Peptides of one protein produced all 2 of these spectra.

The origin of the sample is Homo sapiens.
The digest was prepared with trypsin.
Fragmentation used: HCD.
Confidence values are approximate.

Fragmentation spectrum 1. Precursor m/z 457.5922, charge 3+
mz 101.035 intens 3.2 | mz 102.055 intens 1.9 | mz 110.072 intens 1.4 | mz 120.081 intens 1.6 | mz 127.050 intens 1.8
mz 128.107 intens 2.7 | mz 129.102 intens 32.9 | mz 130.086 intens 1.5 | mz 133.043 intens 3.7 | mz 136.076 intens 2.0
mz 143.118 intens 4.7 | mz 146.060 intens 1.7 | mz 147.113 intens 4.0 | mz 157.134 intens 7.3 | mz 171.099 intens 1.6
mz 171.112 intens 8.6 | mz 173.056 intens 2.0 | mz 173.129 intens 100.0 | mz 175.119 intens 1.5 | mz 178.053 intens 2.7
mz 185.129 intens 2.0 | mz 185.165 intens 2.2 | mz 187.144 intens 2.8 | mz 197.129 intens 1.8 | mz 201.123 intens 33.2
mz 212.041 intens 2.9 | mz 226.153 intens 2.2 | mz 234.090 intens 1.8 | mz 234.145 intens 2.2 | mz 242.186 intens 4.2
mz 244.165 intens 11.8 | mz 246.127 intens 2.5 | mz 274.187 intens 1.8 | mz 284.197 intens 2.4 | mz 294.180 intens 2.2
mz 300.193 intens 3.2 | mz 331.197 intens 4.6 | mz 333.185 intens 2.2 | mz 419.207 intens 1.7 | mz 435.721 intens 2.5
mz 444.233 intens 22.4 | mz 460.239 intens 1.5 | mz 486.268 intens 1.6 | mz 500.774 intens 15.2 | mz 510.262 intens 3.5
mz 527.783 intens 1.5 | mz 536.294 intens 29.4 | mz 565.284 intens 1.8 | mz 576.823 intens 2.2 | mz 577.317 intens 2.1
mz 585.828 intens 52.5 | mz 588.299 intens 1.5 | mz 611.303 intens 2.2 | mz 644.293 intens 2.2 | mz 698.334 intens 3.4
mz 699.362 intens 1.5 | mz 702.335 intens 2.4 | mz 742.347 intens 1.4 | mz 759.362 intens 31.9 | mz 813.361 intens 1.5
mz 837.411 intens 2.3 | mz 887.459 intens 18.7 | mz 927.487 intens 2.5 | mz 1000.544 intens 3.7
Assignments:
173.129	a2
585.828	y11++
201.123	b2
129.102	y1-H2O
759.362	y7
536.294	y10++
444.233	y8++
887.459	y8
500.774	y9++
244.165	y2
171.112	int. VA
157.134	int. AI-CO
143.118	int. VA-CO
331.197	y3
242.186	int. IK
147.113	y1
1000.544	y9
300.193	b3
435.721	y8-NH3++
284.197	int. LVA
702.335	y6
576.823	y11-H2O++
226.153	y2-H2O
577.317	y11-NH3++
185.129	int. AI
102.055	imm. E
527.783	y10-NH3++
588.299	y5
130.086	y1-NH3
460.239	y4
Candidates:
- SLVAIKGNQESPK [99%]

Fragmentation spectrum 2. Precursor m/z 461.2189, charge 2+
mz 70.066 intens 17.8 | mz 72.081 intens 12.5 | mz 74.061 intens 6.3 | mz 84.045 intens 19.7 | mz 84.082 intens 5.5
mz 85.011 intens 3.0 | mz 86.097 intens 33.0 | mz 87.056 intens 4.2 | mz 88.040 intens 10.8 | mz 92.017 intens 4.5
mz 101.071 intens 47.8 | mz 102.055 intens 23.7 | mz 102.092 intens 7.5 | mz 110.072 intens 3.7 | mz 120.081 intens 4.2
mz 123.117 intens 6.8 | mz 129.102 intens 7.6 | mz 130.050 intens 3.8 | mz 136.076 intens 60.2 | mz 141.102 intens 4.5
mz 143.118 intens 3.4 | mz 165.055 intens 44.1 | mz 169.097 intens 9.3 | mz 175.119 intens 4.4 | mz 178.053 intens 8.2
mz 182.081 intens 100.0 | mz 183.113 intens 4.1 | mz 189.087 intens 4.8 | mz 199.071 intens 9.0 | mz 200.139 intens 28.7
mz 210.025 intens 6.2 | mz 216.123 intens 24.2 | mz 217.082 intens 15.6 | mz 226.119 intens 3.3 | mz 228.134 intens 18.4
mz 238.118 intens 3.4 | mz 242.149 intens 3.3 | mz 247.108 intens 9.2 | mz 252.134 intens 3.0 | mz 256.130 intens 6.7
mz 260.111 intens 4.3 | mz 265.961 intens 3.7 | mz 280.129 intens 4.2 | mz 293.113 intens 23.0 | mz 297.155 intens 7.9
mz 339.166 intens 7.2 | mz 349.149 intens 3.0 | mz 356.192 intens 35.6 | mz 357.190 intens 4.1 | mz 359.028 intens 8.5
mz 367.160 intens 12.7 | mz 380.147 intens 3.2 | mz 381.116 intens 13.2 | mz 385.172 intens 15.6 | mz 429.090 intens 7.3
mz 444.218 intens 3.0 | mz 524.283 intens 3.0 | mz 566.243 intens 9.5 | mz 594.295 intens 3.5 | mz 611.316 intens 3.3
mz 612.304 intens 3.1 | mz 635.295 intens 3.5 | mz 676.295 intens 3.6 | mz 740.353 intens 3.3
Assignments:
182.081	y1
136.076	imm. Y
101.071	imm. Q
356.192	b3
86.097	imm. L/I
200.139	a2
102.055	imm. E
293.113	y2-H2O
84.045	imm. E-H2O
228.134	b2
70.066	imm. P
385.172	int. PASE
217.082	int. SE
566.243	y5
169.097	int. PA
199.071	int. SE-H2O
297.155	int. QPA
339.166	b3-NH3
256.130	int. PAS
189.087	int. SE-CO
141.102	int. PA-CO
87.056	a1
676.295	y6-H2O
238.118	int. PAS-H2O
242.149	int. LQ
740.353	b7
611.316	b6
226.119	int. QP
380.147	y3-H2O
524.283	b5
Candidates:
- NLQPASEY [95%]

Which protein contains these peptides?
Fibronectin (FN1, P02751).